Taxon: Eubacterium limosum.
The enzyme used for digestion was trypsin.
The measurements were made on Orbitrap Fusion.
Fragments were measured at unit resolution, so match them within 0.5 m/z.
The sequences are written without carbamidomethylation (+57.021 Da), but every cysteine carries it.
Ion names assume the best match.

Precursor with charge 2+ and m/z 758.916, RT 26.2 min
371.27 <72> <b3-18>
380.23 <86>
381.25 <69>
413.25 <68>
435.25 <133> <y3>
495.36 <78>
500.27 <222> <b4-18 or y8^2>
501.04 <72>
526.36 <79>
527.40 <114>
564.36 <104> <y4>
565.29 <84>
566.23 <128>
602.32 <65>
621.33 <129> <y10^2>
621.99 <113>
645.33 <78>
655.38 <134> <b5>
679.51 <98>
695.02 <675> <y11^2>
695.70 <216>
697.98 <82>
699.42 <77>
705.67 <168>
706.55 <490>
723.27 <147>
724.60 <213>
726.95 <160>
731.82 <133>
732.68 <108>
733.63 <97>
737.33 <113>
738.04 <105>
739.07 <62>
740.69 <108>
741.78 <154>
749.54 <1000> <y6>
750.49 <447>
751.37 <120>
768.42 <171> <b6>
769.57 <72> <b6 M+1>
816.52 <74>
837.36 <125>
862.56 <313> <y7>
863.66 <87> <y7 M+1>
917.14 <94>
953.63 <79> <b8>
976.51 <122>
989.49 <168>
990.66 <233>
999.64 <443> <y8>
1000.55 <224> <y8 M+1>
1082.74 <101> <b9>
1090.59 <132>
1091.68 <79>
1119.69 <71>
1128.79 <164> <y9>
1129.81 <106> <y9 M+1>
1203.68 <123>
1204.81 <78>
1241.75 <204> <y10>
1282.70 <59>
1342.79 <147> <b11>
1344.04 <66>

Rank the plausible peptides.
KFIEHIGQEFLR
Est. probability: 99%

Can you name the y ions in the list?
y3, y4, y6, y7, y8, y9, y10 and y11.

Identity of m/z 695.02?
m/z 695.02, ion y11^2, the last 11 residues (FIEHIGQEFLR), charge 2+.

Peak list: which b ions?
b5, b6, b8, b9 and b11.